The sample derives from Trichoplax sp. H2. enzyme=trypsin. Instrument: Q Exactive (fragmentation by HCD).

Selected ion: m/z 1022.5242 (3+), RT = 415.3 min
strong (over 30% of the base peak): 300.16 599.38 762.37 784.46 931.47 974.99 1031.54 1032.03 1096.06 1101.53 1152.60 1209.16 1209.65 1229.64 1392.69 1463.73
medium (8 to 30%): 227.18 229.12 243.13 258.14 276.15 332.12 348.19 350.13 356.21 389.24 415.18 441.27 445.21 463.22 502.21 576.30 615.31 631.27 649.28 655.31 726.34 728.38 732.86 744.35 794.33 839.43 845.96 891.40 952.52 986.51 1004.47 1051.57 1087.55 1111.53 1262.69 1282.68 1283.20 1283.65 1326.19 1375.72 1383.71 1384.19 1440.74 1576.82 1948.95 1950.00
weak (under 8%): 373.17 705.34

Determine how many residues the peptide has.
Residues: 28.

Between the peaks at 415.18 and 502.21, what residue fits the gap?
The step is 87.03; serine (S) has residue mass 87.03 and matches it.

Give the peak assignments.
276.15 = y2, 389.24 = y3, 599.38 = y5, 784.46 = y7, 986.51 = y9, 1101.53 = y10, 1229.64 = y11, 1392.69 = y12, 1463.73 = y13, 1576.82 = y14, 931.47 = y17++, 1948.95 = y18, 974.99 = y18++, 1031.54 = y19++, 1096.06 = y20++, 1152.60 = y21++, 1209.16 = y22++, 1282.68 = y23++, 1326.19 = y24++, 1383.71 = y25++, 300.16 = b3, 415.18 = b4, 502.21 = b5, 649.28 = b6, 762.37 = b7, 258.14 = y2-H2O, 1087.55 = y20-NH3++, 631.27 = b6-H2O, 744.35 = b7-H2O, 1032.03 = b19-NH3++, 227.18 = LI internal, 229.12 = LD internal, 243.13 = EL internal, 332.12 = DSF-H2O internal, 348.19 = SFL internal, 350.13 = DSF internal, 356.21 = LIE internal, 373.17 = ISGD internal, 463.22 = LDSF internal

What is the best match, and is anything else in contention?
GELDSFLIEISGDILAYKDSDGQPLLEK (very strong, 99%)

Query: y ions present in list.
y2, y3, y5, y7, y9, y10, y11, y12, y13, y14, y17, y18, y19, y20, y21, y22, y23, y24 and y25.

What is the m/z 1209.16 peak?
m/z 1209.16 is identified as y22++, representing the last 22 residues (LIEISGDILAYKDSDGQPLLEK), charge 2+.